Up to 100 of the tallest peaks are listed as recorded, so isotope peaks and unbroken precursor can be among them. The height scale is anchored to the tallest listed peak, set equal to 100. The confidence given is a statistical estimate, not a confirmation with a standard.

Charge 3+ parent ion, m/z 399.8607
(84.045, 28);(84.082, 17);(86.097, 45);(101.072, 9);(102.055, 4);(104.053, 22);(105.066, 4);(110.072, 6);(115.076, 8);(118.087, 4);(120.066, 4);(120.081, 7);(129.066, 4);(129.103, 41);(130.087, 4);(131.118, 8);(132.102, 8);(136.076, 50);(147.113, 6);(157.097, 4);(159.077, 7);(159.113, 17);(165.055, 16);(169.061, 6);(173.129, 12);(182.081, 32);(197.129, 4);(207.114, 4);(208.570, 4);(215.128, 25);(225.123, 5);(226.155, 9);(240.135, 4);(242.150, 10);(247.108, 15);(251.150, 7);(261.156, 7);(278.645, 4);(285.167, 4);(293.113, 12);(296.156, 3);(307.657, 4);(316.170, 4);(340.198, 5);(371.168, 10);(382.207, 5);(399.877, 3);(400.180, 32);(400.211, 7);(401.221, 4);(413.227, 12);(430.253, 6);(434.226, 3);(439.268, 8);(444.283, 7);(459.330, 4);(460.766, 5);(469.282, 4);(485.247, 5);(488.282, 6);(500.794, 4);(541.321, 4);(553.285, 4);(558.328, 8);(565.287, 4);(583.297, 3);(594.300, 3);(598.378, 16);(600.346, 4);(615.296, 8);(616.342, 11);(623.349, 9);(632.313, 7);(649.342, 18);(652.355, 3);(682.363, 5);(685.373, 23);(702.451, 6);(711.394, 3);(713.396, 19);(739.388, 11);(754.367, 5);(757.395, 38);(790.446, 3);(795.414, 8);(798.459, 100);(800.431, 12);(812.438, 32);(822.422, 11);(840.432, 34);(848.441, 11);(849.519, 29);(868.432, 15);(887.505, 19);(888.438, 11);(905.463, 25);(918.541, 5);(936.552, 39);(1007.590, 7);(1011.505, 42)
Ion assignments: 182.081: y1, 285.167: b2, 413.227: b3, 207.114: b3++, 541.321: b4, 757.395: b6, 888.438: b7, 293.113: y2-NH3, 739.388: b6-H2O, 84.045: Q-NH3 immonium, 84.082: K-NH3 immonium, 101.072: Q immonium, 104.053: M immonium, 136.076: Y immonium
Sequence: RQQKTDMQY (prob. 99%)
Modifications: none
Chemical formula: C49H80N16O17S
Calculated monoisotopic mass: 1196.5608 Da
Mass error: -0.4 ppm
Matched intensity: 20%
Cleavages seen: 6 of 8
Protein's organism: Homo sapiens
Precursor neutral mass: 1196.560 Da

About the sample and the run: The analysed material came from Homo sapiens. The sample: material: ovarian tumor tissue; clinical group: high-grade serous ovarian carcinoma; extract: MHC class I immunoprecipitated peptides (W6/32). Digestion protocol: none (no protease). Instrument: Q Exactive HF.